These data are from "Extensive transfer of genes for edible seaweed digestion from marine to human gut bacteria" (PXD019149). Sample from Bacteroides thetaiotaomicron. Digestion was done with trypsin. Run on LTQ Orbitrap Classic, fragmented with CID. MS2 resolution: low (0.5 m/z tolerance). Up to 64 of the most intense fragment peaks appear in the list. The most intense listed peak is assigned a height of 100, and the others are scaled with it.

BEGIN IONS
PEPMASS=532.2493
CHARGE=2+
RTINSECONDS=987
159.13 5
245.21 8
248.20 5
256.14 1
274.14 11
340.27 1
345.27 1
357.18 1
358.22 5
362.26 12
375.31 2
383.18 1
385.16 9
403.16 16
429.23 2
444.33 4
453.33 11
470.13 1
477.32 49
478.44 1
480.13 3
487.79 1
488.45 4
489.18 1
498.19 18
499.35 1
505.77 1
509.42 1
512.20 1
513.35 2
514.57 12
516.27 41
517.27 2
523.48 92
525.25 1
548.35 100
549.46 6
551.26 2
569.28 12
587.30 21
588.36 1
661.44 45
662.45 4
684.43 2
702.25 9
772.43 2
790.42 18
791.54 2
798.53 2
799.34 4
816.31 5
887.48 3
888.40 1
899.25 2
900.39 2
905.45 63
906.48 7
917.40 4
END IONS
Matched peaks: y2 248.20, y3 362.26, y4 477.32, y5 548.35, y6 661.44, y7 790.42, y8 905.45, y8²⁺ 453.33, b2 159.13, b3 274.14, b4 403.16, b5 516.27, b6 587.30, b7 702.25, b8 816.31, b9 917.40, y7-H2O 772.43, y8-H2O 887.48, y8-H2O²⁺ 444.33, b4-H2O 385.16, b5-H2O 498.19, b6-H2O 569.28, b8-NH3 799.34, a4 375.31, p-H2O²⁺ 523.48, y4 13C 478.44, b5-H2O 13C 499.35, b5 13C 517.27, y5 13C 549.46, b6 13C 588.36, y6 13C 662.45, y7 13C 791.54, y8 13C 906.48
Candidates, best first: {"SADELADNTK": "99%"}
Molecular formula: C42H70N12O20
Calculated mass: 1062.4829 Da